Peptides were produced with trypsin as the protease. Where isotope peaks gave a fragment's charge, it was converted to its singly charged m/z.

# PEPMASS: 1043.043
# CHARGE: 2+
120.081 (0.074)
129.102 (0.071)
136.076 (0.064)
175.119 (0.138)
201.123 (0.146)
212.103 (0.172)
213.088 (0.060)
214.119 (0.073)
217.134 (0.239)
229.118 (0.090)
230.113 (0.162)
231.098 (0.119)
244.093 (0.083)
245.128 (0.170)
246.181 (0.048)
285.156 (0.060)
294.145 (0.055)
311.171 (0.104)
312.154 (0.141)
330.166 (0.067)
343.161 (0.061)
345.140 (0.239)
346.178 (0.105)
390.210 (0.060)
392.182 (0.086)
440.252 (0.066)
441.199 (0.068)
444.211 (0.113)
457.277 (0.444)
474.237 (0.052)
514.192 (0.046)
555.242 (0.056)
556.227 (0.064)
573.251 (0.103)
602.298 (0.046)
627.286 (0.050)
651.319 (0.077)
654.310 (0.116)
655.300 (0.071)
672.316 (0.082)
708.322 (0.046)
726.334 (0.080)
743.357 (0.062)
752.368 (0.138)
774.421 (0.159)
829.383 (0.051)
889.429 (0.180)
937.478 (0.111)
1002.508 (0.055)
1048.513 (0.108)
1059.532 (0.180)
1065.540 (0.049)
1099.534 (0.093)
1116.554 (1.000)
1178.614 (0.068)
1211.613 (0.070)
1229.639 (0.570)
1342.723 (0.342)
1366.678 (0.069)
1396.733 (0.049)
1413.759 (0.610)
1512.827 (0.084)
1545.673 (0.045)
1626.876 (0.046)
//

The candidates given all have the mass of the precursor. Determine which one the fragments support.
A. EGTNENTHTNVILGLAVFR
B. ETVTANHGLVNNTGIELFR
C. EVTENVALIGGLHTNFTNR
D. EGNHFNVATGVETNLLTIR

The answer is C, EVTENVALIGGLHTNFTNR.

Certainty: 0.99
Assignments:
ion	m/z
imm. F	120.081
y1	175.119
a2	201.123
int TE-H2O	213.088
int NV	214.119
b2	229.118
int TE	231.098
int EN	244.093
int NVA	285.156
b3-H2O	312.154
b3	330.166
int ENV	343.161
int TEN	345.140
y3	390.210
b4-H2O	441.199
int VTEN	444.211
b5-H2O	555.242
b5-NH3	556.227
b5	573.251
y5	651.319
b6-H2O	654.310
b6-NH3	655.300
b6	672.316
b7-NH3	726.334
b7	743.357
y6	752.368
y7	889.429
y8	1002.508
y9	1059.532
y10-NH3	1099.534
y10	1116.554
y11	1229.639
y12	1342.723
y13-NH3	1396.733
y13	1413.759
y14	1512.827
y15	1626.876